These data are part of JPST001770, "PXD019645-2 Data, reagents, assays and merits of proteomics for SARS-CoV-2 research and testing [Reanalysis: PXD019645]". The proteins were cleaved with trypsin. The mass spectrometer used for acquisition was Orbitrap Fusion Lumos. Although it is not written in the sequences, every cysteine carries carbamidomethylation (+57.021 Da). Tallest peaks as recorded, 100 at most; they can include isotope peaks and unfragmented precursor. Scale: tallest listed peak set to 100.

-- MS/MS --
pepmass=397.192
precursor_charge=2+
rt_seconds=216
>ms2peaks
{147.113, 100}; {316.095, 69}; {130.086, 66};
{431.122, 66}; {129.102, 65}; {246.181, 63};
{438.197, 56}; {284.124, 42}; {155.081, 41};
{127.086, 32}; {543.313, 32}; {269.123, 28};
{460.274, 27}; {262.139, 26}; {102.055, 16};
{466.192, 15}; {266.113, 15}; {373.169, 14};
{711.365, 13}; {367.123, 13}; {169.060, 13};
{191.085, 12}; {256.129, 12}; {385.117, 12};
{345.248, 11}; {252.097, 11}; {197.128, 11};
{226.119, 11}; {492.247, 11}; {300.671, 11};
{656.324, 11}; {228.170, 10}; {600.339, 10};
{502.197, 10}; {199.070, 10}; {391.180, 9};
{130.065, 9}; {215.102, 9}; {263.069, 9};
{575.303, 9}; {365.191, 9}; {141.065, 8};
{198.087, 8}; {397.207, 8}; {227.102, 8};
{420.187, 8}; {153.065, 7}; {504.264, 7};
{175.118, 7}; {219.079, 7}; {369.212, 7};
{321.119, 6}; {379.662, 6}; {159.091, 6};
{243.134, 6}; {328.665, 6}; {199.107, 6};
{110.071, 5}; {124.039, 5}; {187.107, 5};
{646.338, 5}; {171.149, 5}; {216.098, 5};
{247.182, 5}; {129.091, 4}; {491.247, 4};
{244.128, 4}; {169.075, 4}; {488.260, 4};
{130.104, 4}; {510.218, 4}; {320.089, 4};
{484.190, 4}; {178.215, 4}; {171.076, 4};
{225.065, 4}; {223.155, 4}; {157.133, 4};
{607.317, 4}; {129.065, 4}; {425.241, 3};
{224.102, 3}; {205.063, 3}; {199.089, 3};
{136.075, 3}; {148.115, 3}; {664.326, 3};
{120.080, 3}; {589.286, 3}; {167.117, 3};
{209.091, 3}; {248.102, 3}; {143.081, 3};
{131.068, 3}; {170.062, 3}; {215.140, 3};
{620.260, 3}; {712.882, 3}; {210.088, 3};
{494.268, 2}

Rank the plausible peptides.
* M(ox)AALEDK 99%

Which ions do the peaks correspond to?
ion	m/z
E immonium	102.055
y1-H2O	129.102
y1-NH3	130.086
y1-H2O isotope	130.104
y1	147.113
y1 isotope	148.115
b2-CH4SO	155.081
a2	191.085
b2	219.079
b3-CH4SO	226.119
y2-H2O	244.128
y2	262.139
precursor-CH4SO^2	365.191
y3-H2O	373.169
y3	391.180
y4	504.264
y5	575.303
y6	646.338

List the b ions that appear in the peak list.
b2.